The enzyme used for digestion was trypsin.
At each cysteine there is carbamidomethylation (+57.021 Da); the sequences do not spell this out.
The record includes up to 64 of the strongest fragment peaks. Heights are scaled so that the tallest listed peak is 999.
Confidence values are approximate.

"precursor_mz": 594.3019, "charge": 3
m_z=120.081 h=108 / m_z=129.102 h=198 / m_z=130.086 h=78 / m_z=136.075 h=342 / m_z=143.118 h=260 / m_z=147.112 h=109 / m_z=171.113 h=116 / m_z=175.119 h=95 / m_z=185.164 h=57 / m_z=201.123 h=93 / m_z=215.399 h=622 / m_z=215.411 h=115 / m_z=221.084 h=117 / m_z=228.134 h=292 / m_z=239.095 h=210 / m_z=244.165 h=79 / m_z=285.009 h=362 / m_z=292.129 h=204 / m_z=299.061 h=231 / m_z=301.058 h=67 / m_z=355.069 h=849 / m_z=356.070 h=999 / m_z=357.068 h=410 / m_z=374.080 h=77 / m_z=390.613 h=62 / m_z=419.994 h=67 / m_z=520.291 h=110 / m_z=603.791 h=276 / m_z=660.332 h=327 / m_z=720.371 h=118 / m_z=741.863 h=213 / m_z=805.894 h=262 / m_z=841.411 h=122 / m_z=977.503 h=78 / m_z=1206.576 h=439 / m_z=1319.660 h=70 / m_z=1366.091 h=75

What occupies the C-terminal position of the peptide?
Arginine [R].

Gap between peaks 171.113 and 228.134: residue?
Difference 57.021, in line with glycine (G) (residue mass 57.021).

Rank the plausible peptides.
{"VAGAYLGGDEKAEMLTR": "99%"}

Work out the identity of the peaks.
136.075	imm(Y)
143.118	a2
171.113	b2
175.119	y1
228.134	b3
292.129	internal GAY
520.291	y4
603.791	y11(2+)
660.332	y12(2+)
720.371	y6
741.863	y13(2+)
805.894	y15(2+)
841.411	y16(2+)
977.503	y8
1206.576	y11
1319.660	y12

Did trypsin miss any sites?
The chain stayed uncut after K11, which makes 1.

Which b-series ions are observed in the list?
b2 and b3.